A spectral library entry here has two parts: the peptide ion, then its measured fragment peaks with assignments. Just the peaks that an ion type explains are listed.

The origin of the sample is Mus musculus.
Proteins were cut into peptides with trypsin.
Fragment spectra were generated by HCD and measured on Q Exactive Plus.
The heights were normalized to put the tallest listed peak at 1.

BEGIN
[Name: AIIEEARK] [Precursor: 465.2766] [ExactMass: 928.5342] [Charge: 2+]
Peak m/z | Intensity | assignment
84.045 | 0.23 | E-H2O immonium
84.082 | 0.30 | K-NH3 immonium
86.097 | 1.00 | L/I immonium
129.103 | 0.37 | y1-H2O
130.087 | 0.12 | y1-NH3
147.113 | 0.20 | y1
157.134 | 0.79 | a2
185.129 | 0.36 | b2
215.140 | 0.09 | int IE-CO
243.134 | 0.10 | int IE
373.215 | 0.31 | y6++
503.293 | 0.22 | y4
632.338 | 0.48 | y5
745.424 | 0.55 | y6
END
Est. probability: 98%

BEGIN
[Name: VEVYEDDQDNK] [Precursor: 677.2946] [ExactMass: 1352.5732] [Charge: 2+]
Peak m/z | Intensity | assignment
102.056 | 0.06 | E immonium
129.103 | 0.20 | y1-H2O
136.076 | 0.19 | Y immonium
201.124 | 0.45 | a2
229.118 | 1.00 | b2
261.155 | 0.08 | y2
328.186 | 0.13 | b3
734.294 | 0.14 | y6
863.338 | 0.22 | y7
1026.397 | 0.31 | y8
1125.475 | 0.23 | y9
END
Est. probability: 99%

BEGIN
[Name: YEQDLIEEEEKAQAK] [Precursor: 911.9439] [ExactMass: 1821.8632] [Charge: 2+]
Peak m/z | Intensity | assignment
129.102 | 0.33 | y1-H2O
130.086 | 0.12 | y1-NH3
136.076 | 0.66 | Y immonium
147.114 | 0.27 | y1
218.150 | 0.34 | y2
244.094 | 0.36 | int QD
265.118 | 0.56 | a2
293.114 | 0.64 | b2
329.183 | 0.14 | y3-NH3
346.209 | 0.20 | y3
357.178 | 0.24 | int QDL
417.246 | 0.34 | y4
421.174 | 0.30 | b3
536.199 | 0.49 | b4
545.342 | 0.24 | y5
621.290 | 0.24 | a5
649.282 | 0.29 | b5
674.383 | 0.19 | y6
757.380 | 0.17 | y13-NH3++
765.892 | 0.15 | y13++
803.429 | 0.17 | y7
932.473 | 0.40 | y8
1043.502 | 0.16 | y9-H2O
1061.513 | 1.00 | y9
1174.598 | 0.65 | y10
1287.683 | 0.23 | y11
1402.706 | 0.24 | y12
1403.720 | 0.26 | y12 M+1
1513.736 | 0.12 | y13-NH3
1530.755 | 0.13 | y13
END
Est. probability: 99%